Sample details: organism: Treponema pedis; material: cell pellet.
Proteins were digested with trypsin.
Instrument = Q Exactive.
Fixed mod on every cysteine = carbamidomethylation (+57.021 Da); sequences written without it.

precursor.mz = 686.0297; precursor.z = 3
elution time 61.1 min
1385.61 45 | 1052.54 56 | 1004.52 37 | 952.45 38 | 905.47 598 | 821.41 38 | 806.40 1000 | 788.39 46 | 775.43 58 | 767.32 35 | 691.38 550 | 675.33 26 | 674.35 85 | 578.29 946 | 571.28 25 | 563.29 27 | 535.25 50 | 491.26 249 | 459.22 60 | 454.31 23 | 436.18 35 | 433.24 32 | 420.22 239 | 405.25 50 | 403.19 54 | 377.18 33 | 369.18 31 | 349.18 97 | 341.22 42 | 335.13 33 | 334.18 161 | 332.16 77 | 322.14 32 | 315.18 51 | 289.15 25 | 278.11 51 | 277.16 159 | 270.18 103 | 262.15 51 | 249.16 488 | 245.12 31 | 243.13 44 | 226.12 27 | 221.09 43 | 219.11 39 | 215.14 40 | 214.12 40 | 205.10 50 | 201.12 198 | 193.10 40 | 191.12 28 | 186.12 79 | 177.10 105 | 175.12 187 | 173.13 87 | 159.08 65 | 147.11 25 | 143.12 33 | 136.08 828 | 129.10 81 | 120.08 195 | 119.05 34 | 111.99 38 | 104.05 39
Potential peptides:
1. YIGVLATGYNVVDISAASSR (0.99)
Modified residues: none; Calculated mass: 2055.0637 Da; Precursor error: +1.7 ppm; Matched intensity: 84%; Bonds covered: 13 of 19
Peak assignments: Y immonium (136.08), internal TG (159.08), internal IS-CO (173.13), y1 (175.12), internal NV-CO (186.12), internal GY-CO (193.10), internal IS (201.12), internal NV (214.12), internal GY (221.09), y2-NH3 (245.12), a2 (249.16), y2 (262.15), internal IGV (270.18), b2 (277.16), internal YN (278.11), internal TGY (322.14), y3-NH3 (332.16), b3 (334.18), internal GYN (335.13), internal GVLA (341.22), y3 (349.18), internal YNV (377.18), y4-NH3 (403.19), a4 (405.25), y4 (420.22), b4 (433.24), internal TGYN (436.18), y5 (491.26), y6 (578.29), y7-NH3 (674.35), y7 (691.38), y8-H2O (788.39), y8 (806.40), y9 (905.47), b10 (1052.54)